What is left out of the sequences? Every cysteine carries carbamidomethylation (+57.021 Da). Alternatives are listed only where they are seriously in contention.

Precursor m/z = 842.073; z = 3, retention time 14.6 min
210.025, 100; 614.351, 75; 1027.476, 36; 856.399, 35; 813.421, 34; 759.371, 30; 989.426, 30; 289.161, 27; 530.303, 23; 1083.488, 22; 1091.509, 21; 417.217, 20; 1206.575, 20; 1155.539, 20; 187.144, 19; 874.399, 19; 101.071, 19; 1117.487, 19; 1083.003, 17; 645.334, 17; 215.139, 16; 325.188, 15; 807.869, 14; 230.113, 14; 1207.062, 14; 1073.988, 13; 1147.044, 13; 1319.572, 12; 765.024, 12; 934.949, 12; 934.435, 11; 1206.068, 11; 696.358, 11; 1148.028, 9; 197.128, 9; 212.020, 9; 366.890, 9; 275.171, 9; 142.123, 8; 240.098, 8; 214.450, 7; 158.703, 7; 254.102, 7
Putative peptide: ITQQGERPPPTTTQDDNDIQGGR, secure
PTMs: none; Theoretical neutral mass: 2523.1950 Da; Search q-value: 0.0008; Observed mass: 2523.197 Da
Peak identities: 101.071: immonium Q, 187.144: a2, 197.128: b2-H2O, 215.139: b2, 230.113: internal-TQ, 289.161: y3, 325.188: b3-H2O, 417.217: y4, 530.303: y5, 645.334: y6, 759.371: y7, 807.869: y15²⁺, 813.421: b7, 856.399: y16²⁺, 874.399: y8, 934.435: y17²⁺, 989.426: y9, 1027.476: y19²⁺, 1083.003: y20-NH3²⁺, 1091.509: y20²⁺, 1117.487: y10, 1147.044: b21²⁺, 1155.539: y21²⁺, 1206.068: y22²⁺, 1206.575: y22²⁺ M+1, 1319.572: y12

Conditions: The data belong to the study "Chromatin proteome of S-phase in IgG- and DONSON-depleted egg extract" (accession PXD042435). Sample species: Xenopus laevis. The sample: material: egg extract replicating chromatin; fraction: band 08. The protein sample was treated with trypsin for digestion. Data acquired on Orbitrap Fusion Lumos.